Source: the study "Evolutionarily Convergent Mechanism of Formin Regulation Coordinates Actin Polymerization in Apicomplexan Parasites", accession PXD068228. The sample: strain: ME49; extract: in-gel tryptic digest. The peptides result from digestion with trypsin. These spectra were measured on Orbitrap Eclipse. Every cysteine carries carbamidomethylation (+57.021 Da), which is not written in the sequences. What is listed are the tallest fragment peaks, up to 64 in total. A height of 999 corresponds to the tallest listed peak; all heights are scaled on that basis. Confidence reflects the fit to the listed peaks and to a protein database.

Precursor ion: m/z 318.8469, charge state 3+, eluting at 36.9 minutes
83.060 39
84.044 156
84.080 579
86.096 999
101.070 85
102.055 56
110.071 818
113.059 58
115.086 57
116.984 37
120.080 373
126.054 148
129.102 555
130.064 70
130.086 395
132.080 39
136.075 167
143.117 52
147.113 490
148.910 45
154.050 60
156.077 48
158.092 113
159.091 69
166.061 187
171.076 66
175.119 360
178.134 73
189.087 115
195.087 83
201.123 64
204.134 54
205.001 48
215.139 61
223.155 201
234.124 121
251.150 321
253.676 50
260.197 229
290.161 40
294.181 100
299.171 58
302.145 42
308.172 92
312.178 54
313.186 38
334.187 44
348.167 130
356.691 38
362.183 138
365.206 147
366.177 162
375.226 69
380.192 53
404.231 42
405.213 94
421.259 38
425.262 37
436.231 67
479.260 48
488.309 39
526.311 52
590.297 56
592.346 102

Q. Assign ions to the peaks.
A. immonium L/I = 86.096, immonium H = 110.071, immonium K-NH3 = 84.080, y1-H2O = 129.102, y1 = 147.113, y1-NH3 = 130.086, y2 = 260.197, int(HID) = 366.177, immonium E-H2O = 84.044, int(ELH-H2O) = 362.183, b6++ = 348.167, a2 = 189.087, y3 = 375.226, immonium E = 102.055, int(ELH) = 380.192, int(LHID) = 479.260, y4 = 488.309, y5++ = 313.186

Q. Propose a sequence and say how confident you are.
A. SELHIDLK
Probability correct: 0.99
Other candidates: none in contention

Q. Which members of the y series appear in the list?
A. y1, y2, y3, y4 and y5.

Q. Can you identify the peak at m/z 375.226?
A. m/z 375.226 is y3: the last 3 residues (DLK), charge 1+.

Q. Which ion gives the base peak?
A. m/z 86.096 is identified as immonium L/I, representing the immonium ion of leucine or isoleucine.